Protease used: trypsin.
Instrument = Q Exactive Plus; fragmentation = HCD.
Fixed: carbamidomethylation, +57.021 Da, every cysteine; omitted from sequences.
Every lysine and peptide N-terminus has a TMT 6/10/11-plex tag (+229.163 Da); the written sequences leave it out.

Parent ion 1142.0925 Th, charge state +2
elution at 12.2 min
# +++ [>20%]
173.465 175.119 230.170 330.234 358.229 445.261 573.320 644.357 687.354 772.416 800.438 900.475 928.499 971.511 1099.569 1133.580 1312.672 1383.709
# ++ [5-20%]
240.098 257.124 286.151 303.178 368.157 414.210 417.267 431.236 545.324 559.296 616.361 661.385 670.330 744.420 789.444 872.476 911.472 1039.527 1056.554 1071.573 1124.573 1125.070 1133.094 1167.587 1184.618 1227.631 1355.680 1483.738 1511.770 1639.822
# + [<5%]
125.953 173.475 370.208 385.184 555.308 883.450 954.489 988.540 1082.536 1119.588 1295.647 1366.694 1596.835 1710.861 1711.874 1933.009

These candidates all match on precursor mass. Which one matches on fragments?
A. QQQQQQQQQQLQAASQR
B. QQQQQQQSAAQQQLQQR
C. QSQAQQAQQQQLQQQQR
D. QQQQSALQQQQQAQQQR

Best fit: C
Tally of matched b and y ions: 3 for A, 8 for B, 26 for C and 7 for D.

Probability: 0.99
Annotated peaks: y1 at 175.119, cleaved tag at 230.170, internal QQ at 257.124, y2-NH3 at 286.151, y2 at 303.178, a1 at 330.234, b1 at 358.229, internal QQL at 370.208, internal QQQ at 385.184, y3-NH3 at 414.210, a2 at 417.267, y3 at 431.236, b2 at 445.261, a3 at 545.324, b3-H2O at 555.308, y4 at 559.296, b3 at 573.320, a4 at 616.361, b4 at 644.357, y5-NH3 at 670.330, y5 at 687.354, a5 at 744.420, b5 at 772.416, y6 at 800.438, a6 at 872.476, b6-NH3 at 883.450, b6 at 900.475, y7-NH3 at 911.472, y7 at 928.499, b7-NH3 at 954.489, b7 at 971.511, y8-NH3 at 1039.527, y8 at 1056.554, a8 at 1071.573, b8-NH3 at 1082.536, b8 at 1099.569, precursor-H2O^2 at 1133.094, precursor-NH3^2 at 1133.580, y9-NH3 at 1167.587, y9 at 1184.618, b9 at 1227.631, y10-NH3 at 1295.647, y10 at 1312.672, b10 at 1355.680, y11-NH3 at 1366.694, y11 at 1383.709, b11 at 1483.738, y12 at 1511.770, b12 at 1596.835, y13 at 1639.822, y14 at 1710.861, y14 M+1 at 1711.874